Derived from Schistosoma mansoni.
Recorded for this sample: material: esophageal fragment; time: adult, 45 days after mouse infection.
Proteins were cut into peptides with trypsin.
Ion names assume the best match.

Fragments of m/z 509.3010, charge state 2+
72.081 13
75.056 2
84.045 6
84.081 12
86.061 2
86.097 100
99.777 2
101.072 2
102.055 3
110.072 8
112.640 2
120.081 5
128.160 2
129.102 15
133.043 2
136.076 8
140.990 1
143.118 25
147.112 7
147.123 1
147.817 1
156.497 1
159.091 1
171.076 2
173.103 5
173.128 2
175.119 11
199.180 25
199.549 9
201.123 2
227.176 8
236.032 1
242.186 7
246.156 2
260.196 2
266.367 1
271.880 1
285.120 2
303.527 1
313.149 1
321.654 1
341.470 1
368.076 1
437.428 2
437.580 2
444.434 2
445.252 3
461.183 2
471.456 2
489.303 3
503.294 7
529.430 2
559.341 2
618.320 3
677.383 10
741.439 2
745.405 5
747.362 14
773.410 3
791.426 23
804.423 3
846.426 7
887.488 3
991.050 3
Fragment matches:
mz,ion
147.112,y1 +K
260.196,y2 +I
489.303,y4 +TQ
677.383,y6 +ST
791.426,y7 +N
227.176,b2 +LL
129.102,y1-H2O
242.186,y2-H2O
773.410,y7-H2O
887.488,y8-NH3
199.180,a2
84.045,imm Q-NH3
84.081,imm K-NH3
86.097,imm L/I
101.072,imm Q
Match: LLNSTTQIK (confident, 98%)
Modified residues: none
Calculated monoisotopic mass: 1016.5866 Da
Error: +0.8 ppm
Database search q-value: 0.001
Protein: Nucleoporin seh1 (Sec13-like protein) (G4VQM9)
Position in protein: 430-438
Organism: Schistosoma mansoni
Residues the ladder does not order: S4-T5, T6-Q7